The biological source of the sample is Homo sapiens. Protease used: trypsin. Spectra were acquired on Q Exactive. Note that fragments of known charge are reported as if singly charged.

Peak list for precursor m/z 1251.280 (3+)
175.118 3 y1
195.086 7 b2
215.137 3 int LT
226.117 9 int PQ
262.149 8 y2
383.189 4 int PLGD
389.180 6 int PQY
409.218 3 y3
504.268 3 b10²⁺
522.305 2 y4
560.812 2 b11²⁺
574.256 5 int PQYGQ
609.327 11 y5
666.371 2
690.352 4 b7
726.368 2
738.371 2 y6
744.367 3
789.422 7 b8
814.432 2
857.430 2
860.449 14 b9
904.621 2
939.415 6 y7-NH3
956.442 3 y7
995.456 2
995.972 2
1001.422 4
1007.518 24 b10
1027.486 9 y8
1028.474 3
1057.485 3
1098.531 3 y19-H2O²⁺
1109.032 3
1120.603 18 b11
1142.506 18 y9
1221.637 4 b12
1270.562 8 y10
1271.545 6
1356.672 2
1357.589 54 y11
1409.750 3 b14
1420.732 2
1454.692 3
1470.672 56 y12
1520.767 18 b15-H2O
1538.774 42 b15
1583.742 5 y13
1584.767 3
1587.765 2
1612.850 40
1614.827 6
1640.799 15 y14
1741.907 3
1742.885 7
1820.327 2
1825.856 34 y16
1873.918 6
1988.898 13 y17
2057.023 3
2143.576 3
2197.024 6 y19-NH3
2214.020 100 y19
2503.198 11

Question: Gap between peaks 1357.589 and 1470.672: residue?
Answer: The step is 113.083; leucine or isoleucine (L/I) has residue mass 113.084 and matches it.

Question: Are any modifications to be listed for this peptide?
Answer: Yes, report dioxidation on W28.

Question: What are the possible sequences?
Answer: GHPLGDIVAFLTSTEPQYGQGILSQDAW[Dioxidation]ESLFSR
Confidence: 0.90

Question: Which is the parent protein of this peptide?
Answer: Fatty acid synthase (FASN, P49327), residues 1350 to 1383.